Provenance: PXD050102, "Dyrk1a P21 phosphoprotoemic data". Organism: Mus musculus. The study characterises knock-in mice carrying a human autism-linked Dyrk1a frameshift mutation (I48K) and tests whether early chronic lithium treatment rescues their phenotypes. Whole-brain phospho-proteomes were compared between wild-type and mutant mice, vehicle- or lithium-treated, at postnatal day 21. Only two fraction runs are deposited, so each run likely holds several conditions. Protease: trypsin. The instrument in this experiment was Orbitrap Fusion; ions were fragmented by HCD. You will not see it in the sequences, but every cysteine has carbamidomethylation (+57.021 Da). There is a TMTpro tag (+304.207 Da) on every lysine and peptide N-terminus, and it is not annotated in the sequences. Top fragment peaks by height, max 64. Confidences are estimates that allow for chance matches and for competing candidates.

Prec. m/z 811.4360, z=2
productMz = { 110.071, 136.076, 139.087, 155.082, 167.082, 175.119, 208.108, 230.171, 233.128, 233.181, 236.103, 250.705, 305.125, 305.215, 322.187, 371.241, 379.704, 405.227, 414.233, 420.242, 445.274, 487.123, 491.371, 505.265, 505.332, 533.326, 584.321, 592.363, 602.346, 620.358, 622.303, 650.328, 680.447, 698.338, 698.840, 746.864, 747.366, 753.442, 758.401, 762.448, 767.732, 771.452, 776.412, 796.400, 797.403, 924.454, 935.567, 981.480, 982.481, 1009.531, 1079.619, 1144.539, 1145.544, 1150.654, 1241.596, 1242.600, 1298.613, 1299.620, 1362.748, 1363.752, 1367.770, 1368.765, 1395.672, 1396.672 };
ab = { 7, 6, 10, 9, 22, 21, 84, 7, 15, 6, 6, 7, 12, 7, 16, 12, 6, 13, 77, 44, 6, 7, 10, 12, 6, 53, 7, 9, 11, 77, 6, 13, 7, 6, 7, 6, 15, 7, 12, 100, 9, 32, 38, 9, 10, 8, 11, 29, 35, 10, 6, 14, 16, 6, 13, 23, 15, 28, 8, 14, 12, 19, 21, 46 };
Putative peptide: S(+79.97)AGSPASPLVPVR [0.85]
Monoisotopic mass: 1620.8561 Da; Explained intensity: 15%; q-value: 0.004; Protein: Potassium/sodium hyperpolarization-activated cyclic nucleotide-gated channel 3 (Hcn3, O88705); Protein positions: 648-660; Taxon: Mus musculus; Precursor neutral mass: 1620.857 Da; Order not fixed by the main ion series: G3-S4, P5-S7, P8-V10, P11-V12
Peak assignments:
parent-H3PO4^2	762.448
y1	175.119
y3	371.241
y9	935.567
y6	680.447
tag ion	305.215
y12	1150.654
b2-H3PO4	445.274
y11	1079.619